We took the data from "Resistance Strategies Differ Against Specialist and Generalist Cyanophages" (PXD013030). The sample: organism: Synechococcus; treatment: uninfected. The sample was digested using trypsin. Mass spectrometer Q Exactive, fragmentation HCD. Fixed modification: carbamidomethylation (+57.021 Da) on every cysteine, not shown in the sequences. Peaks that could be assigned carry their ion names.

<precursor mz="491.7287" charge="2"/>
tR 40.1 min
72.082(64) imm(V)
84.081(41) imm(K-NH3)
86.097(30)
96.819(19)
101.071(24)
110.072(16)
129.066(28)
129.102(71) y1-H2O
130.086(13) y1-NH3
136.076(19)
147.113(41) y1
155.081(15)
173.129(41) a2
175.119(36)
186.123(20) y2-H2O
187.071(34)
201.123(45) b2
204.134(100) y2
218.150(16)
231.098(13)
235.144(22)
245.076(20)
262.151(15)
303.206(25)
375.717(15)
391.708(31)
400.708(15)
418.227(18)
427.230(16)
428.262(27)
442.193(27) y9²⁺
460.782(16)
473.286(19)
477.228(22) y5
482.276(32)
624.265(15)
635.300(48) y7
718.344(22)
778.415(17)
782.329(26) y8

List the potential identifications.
{"VTM[+15.9949]SAGTDGK": "99%"}

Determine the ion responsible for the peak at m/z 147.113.
Identity of m/z 147.113: y1 - the last residue (K), charge 1+.

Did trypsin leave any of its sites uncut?
Zero missed sites.

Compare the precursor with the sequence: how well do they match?
From the calculated m/z, 491.7291, an error of -0.9 ppm follows.

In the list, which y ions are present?
y1, y2, y5, y7, y8 and y9.